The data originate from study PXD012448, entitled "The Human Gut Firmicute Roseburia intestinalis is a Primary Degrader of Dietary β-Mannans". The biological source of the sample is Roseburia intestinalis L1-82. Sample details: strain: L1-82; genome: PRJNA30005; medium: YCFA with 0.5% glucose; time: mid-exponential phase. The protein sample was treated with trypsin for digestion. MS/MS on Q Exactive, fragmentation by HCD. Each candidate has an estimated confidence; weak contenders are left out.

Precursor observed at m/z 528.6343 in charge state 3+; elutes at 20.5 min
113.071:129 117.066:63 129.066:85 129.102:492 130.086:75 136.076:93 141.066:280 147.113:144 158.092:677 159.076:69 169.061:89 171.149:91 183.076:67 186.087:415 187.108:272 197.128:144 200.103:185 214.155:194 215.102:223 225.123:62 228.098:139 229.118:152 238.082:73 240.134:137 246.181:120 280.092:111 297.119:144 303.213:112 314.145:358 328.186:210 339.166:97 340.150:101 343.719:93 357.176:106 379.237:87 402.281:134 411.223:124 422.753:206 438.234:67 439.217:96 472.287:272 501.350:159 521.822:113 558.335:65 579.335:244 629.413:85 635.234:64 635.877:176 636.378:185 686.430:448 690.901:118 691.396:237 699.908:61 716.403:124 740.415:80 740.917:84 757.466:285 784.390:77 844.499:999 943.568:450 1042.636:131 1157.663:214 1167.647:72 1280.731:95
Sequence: NAQIDVVSAGQVVRK
Probability: 99%
Runners-up: none in contention
Elemental formula: C67H118N22O22; Calculated mass: 1582.8791 Da; Error: +1.2 ppm; Matched intensity: 77%; Cleavages seen: 13 of 14; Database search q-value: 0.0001; Source protein: Membrane-associated protease 1 (RIL182_02786, C7GEF0); Species: Roseburia intestinalis; Residues the ladder does not order: N1-A2
Peak annotations: 129.066 [int AG], 129.102 [y1-H2O+], 130.086 [y1-NH3+], 141.066 [int SA-H2O], 147.113 [y1+], 158.092 [a2+], 159.076 [int SA], 169.061 [b2-NH3+], 186.087 [b2+], 187.108 [int VS], 200.103 [int AQ], 215.102 [int DV], 229.118 [int ID], 297.119 [b3-NH3+], 303.213 [y2+], 314.145 [b3+], 328.186 [int IDV], 343.719 [y6++], 357.176 [int QID], 379.237 [y7++], 402.281 [y3+], 422.753 [y8++], 472.287 [y9++], 501.350 [y4+], 521.822 [y10++], 579.335 [y11++], 629.413 [y5+], 635.877 [y12++], 636.378 [y12++ 13C], 686.430 [y6+], 690.901 [y13-H2O++], 691.396 [y13-NH3++], 699.908 [y13++], 757.466 [y7+], 844.499 [y8+], 943.568 [y9+], 1042.636 [y10+], 1157.663 [y11+]